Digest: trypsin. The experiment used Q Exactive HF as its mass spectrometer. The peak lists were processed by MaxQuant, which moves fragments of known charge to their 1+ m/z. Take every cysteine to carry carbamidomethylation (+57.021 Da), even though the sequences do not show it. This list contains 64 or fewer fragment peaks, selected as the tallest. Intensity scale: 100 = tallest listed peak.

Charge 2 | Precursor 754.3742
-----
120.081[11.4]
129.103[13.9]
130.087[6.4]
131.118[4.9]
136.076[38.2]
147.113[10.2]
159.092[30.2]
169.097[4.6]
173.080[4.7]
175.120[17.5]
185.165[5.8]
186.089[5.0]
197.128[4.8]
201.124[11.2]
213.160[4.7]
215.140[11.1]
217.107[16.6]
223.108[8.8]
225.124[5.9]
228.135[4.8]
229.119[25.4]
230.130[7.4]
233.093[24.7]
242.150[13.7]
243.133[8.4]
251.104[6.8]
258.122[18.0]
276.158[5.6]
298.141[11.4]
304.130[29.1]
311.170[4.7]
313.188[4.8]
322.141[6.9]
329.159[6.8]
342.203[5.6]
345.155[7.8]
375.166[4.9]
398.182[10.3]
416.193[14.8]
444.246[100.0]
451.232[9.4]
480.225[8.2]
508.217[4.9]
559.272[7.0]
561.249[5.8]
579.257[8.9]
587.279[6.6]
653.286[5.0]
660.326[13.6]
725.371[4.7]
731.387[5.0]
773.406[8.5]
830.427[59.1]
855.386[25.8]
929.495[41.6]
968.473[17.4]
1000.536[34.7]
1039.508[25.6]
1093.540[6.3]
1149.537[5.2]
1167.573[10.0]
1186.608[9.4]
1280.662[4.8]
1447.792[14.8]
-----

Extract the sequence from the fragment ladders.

Neutral mass 1506.734 Da (precursor m/z 754.3742, 2+).

y-ion ladder, read starting at the C-terminus, from H2O plus a proton (19.018):
y1 147.113: +128.095 = K
y2 276.158: +129.045 = E
y4 444.246: +168.088 = a gap that may be A + P (this step gives no order)
y5 559.272: +115.026 = D
y6 660.326: +101.054 = T
y7 773.406: +113.080 = L/I
y8 830.427: +57.021 = G
y9 929.495: +99.068 = V
y10 1000.536: +71.041 = A
y11 1186.608: +186.072 = W
Gap between the last y ion and the whole peptide (MH+): 321.13 = a gap, not read here

Stepping through the b ions from the N-terminus, beginning from a proton (1.007):
b2 251.104: +250.097 = a gap that may be S + Y (this step gives no order)
b3 322.141: +71.037 = A
b4 508.217: +186.076 = W
b5 579.257: +71.040 = A

Putting the steps together: <250.097>AWAVGLTD<168.088>EK. This is not a full sequence. L stands for leucine or isoleucine, which have the same mass.

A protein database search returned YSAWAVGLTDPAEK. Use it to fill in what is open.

YS accounts for the 250.097 gap (calc. 250.095).
PA accounts for the 168.088 gap (calc. 168.090).
The peptide's calculated mass is 1506.735 Da.

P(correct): 99%
Explained peaks: 129.103 is y1-H2O | 130.087 is y1-NH3 | 136.076 is immonium Y | 147.113 is y1 | 159.092 is immonium W | 169.097 is int. PA | 197.128 is int. LT-H2O | 215.140 is int. LT | 223.108 is a2 | 228.135 is int. AVG | 230.130 is int. AW-CO | 233.093 is b2-H2O | 251.104 is b2 | 258.122 is int. AW | 276.158 is y2 | 298.141 is int. PAE | 304.130 is b3-H2O | 322.141 is b3 | 329.159 is int. AWA | 345.155 is int. SAW | 416.193 is int. SAWA | 444.246 is y4 | 480.225 is a4 | 508.217 is b4 | 559.272 is y5 | 561.249 is b5-H2O | 579.257 is b5 | 660.326 is y6 | 773.406 is y7 | 830.427 is y8 | 929.495 is y9 | 1000.536 is y10 | 1186.608 is y11